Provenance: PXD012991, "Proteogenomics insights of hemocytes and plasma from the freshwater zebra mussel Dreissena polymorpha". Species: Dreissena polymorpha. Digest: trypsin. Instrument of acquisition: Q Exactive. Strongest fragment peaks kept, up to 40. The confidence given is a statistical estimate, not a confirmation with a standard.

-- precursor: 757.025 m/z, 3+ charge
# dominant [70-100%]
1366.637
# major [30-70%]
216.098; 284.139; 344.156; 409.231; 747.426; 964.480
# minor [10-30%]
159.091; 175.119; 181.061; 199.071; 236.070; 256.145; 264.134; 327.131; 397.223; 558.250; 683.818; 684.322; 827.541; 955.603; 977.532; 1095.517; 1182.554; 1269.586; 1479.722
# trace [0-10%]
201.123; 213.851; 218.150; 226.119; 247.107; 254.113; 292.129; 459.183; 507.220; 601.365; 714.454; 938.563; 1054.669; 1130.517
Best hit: SQQYPWLPSSMGC(+57.02)PQLPHR
Confidence: very strong, 99%
Lower-ranked matches: none
Calculated mass: 2268.0568 Da; Matched intensity: 77%; Backbone bonds with an ion: 12 of 18; Protein match: Saccharopine dehydrogenase (NAD(+), L-glutamate-forming) (DPMN_016794, A0A9D4NDI9); Taxon: Dreissena polymorpha
What each peak is: 175.119 y1, 409.231 y3, 747.426 y6, 964.480 y8, 1095.517 y9, 1182.554 y10, 1269.586 y11, 1366.637 y12, 683.818 y12++, 1479.722 y13, 216.098 b2, 344.156 b3, 507.220 b4, 199.071 b2-NH3, 327.131 b3-NH3, 226.119 internal-PQ, 256.145 internal-PW-CO, 264.134 internal-QY-CO, 284.139 internal-PW, 292.129 internal-QY, 397.223 internal-PWL, 159.091 immonium W, 684.322 y12++ isotope